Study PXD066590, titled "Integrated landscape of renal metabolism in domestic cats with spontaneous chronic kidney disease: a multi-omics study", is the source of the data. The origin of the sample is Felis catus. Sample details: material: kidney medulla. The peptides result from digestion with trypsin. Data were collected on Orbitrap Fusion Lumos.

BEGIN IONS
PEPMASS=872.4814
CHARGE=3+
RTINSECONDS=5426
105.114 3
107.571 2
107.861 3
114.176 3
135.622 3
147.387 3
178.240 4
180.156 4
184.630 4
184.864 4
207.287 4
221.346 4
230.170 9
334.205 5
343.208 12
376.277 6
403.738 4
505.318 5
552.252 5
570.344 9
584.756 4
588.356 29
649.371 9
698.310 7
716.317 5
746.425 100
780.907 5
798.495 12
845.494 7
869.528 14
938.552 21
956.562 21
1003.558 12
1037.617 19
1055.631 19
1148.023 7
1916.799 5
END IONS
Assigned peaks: 376.28 (y_1) | 505.32 (y_2) | 649.37 (y_4) | 746.43 (y_5) | 845.49 (y_6) | 1003.56 (y_8) | 780.91 (y_14 2+) | 588.36 (b_4) | 798.50 (b_6) | 869.53 (b_7) | 956.56 (b_8) | 1055.63 (b_9) | 570.34 (b_4-H2O) | 938.55 (b_8-H2O) | 1037.62 (b_9-H2O) | 230.17 (cleaved tag)
Interpretation: [TMT6plex]-TVGTPIASVPGSTNTGTVPGSEK[TMT6plex], probability 0.99
Calculated mass: 2614.4220 Da | Error: +0.2 ppm | Source protein: 26S proteasome non-ATPase regulatory subunit 1 (PSMD1, A0ABI7YI52) | Measured neutral mass: 2614.422 Da | Order taken from the database: T1-T4, P5-I6, P10-T15, G16-T17, G20-S21